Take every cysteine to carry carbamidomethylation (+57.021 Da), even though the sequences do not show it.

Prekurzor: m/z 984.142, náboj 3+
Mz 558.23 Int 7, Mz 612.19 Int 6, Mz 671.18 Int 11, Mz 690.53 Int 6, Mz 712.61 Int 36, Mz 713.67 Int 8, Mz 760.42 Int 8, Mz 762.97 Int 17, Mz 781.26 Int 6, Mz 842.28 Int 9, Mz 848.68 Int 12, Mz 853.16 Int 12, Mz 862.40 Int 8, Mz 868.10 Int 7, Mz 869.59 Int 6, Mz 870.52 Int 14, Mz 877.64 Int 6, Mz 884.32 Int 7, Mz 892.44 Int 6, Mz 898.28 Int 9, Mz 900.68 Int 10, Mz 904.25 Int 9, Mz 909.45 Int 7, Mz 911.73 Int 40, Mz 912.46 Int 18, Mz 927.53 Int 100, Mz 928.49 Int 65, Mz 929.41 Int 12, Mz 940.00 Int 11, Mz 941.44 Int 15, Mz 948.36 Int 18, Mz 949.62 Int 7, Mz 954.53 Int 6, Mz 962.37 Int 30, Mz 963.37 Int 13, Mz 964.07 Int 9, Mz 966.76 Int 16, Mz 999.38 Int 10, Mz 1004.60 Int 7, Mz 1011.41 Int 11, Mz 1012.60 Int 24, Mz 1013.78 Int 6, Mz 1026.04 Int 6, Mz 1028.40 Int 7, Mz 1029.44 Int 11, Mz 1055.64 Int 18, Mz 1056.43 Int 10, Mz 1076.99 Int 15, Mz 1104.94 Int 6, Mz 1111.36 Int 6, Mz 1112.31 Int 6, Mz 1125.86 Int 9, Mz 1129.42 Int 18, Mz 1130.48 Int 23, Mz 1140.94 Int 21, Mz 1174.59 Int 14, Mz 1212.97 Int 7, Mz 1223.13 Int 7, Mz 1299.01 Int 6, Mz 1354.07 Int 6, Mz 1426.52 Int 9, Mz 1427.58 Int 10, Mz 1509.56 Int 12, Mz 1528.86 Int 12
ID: ADEQNLDNQTPEATPAAEGAPAGEDLVAR
Probability correct: 90%
Mods: none; Calculated monoisotopic mass: 2949.3588 Da; Share of listed intensity explained: 54%; Bonds covered: 10 of 28; Observed mass: 2949.404 Da; Residues the ladder does not order: A1-N5, D7-N8, P11-A13, P15-A16, A17-E18, G19-A20, P21-R29
Fragment matches: 558.23 (b5); 671.18 (b6); 712.61 (y15(2+)); 762.97 (y16(2+)); 848.68 (b16(2+)); 909.45 (y9-18); 911.73 (y19(2+)); 927.53 (y9); 928.49 (y9 isotope); 948.36 (b18(2+)); 962.37 (y20(2+)); 1011.41 (b9-17); 1012.60 (b20(2+)); 1026.04 (y21(2+)); 1028.40 (b9); 1055.64 (y11); 1111.36 (b10-18); 1129.42 (b10); 1140.94 (y23(2+)); 1426.52 (b13); 1509.56 (b14-18)

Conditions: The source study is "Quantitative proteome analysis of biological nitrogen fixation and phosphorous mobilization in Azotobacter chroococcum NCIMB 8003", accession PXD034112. Experimental condition: organism: Azotobacter chroococcum; strain: NCIMB 8003; material: cells. Digest: trypsin. MS/MS on Orbitrap Fusion, fragmentation by CID. Expect fragment mass errors of up to 0.5 m/z.